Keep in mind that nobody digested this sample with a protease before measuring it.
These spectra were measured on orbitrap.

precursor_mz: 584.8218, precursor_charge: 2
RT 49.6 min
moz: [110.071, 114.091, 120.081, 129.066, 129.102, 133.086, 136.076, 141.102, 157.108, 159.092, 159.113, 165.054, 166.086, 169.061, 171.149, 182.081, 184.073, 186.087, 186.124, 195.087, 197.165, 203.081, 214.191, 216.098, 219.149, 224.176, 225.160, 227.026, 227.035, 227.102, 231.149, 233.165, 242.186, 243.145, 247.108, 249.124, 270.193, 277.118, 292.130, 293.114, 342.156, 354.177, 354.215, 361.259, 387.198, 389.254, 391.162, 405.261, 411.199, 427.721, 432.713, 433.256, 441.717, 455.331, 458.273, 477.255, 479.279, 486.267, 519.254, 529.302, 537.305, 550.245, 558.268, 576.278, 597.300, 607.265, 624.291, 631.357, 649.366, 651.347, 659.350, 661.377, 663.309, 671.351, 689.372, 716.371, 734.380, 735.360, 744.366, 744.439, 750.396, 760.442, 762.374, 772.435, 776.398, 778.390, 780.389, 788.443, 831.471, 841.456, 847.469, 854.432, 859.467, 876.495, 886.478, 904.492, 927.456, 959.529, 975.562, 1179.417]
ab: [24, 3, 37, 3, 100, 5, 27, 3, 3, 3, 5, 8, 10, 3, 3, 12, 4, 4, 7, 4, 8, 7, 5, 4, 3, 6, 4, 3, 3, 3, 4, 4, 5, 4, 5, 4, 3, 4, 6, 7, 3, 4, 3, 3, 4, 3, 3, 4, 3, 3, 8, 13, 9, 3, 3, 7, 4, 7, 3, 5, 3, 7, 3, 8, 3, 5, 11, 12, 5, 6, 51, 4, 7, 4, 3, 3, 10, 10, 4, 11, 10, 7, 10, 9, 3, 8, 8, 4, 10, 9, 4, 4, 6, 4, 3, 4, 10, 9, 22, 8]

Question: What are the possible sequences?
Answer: KLFEGGKGSVF
Confidence: confident

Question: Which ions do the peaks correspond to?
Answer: 166.086 (y1 +F), 537.305 (y5), 651.347 (y7 +GG), 780.389 (y8 +E), 927.456 (y9 +F), 242.186 (b2 +KL), 389.254 (b3 +F), 760.442 (b7), 904.492 (b9 +GS), 762.374 (y8-H2O), 224.176 (b2-H2O), 225.160 (b2-NH3), 886.478 (b9-H2O), 214.191 (a2), 361.259 (a3), 876.495 (a9), 120.081 (Imm-F)
Probably co-isolated: RLYPELSQY [z=2] - 182.081 (y1), 270.193 (b2), 433.256 (b3), 659.350 (b5), 772.435 (b6), 859.467 (b7)